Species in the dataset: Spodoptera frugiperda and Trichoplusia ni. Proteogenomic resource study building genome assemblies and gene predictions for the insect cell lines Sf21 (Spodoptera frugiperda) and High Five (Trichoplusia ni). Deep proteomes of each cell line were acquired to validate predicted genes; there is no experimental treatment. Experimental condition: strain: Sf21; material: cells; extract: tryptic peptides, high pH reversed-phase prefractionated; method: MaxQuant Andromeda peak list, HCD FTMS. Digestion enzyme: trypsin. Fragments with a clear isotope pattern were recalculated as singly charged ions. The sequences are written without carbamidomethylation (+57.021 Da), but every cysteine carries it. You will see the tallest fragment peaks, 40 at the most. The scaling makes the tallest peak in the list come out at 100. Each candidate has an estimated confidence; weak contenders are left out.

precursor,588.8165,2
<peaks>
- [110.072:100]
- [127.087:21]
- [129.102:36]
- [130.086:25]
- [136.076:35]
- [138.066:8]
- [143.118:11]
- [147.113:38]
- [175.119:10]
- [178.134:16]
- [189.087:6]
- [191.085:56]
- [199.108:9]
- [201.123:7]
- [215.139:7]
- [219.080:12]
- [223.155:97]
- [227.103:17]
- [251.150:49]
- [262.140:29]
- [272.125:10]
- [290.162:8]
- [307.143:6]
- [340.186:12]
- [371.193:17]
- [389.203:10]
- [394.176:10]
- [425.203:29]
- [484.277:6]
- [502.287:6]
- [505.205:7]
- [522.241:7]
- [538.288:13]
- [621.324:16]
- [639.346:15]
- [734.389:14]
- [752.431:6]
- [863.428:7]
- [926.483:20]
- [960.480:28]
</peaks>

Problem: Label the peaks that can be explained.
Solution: 110.072 = Imm-H; 129.102 = y_1-H2O; 130.086 = y_1-NH3; 136.076 = Imm-Y; 147.113 = y_1; 189.087 = internal TS; 201.123 = internal TV; 215.139 = internal IT; 223.155 = a_2; 251.150 = b_2; 262.140 = y_2; 389.203 = internal TSTV; 425.203 = y_3; 538.288 = y_4; 639.346 = b_6; 752.431 = b_7; 926.483 = y_8

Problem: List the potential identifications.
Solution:
#1 HITSTVIYDK (confidence 99%)

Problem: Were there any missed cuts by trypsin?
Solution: None were missed.

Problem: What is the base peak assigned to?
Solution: Ion: Imm-H. m/z: 110.072. Corresponds to the immonium ion of histidine.

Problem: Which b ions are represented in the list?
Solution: b2, b6 and b7.